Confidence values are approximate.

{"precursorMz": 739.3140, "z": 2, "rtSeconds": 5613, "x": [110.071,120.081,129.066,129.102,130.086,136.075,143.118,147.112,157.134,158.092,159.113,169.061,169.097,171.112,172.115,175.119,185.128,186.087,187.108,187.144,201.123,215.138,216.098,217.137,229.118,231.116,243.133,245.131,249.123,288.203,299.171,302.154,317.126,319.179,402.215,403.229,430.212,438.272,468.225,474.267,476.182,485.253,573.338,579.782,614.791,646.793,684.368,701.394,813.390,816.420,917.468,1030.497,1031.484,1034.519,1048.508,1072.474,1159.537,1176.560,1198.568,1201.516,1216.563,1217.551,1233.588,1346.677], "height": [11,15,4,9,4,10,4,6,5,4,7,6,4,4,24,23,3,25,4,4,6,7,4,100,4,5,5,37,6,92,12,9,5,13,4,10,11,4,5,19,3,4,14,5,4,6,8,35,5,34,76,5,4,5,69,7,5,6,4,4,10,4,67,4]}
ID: EFESGDFQDFTR
Conf.: highly likely, 90%
Could also be: nothing close
Modifications: none; Chemical formula: C65H88N16O24; Calculated mass: 1476.6157 Da; Bond coverage: 4 of 11; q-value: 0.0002; Source protein: Synergin gamma (Synrg, Q5SV85); Stretches of unproven order: E1-F2, S4-D6, F7-T11
Ions assigned: 175.119 [y1+]; 120.081 [imm F]; 1072.474 [y9+]; 249.123 [a2+]; 813.390 [y6+]; 158.092 [y1-NH3+]; 1201.516 [y10+]
Probably co-isolated: MLGQMTDQVADLR [z=2] - 245.131 [b2+]; 288.203 [y2+]; 302.154 [b3+]; 403.229 [y3+]; 430.212 [b4+]; 474.267 [y4+]; 573.338 [y5+]; 701.394 [y6+]; 816.420 [y7+]; 917.468 [y8+]; 1048.508 [y9+]; 1176.560 [y10+]; 1233.588 [y11+]; 1346.677 [y12+]

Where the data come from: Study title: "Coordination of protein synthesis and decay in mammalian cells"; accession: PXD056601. Taxon: Mus musculus. The study asks how changes in global protein synthesis rates alter protein degradation and dilution rates in mammalian cells. It combines live-cell imaging and modelling with label-free proteomics of mouse fibroblasts (NIH/3T3) and mouse embryonic stem cells (CGR8) treated with cycloheximide or DMSO vehicle. Digest: trypsin. Instrument used: Orbitrap Exploris 480. Fragmentation used: HCD.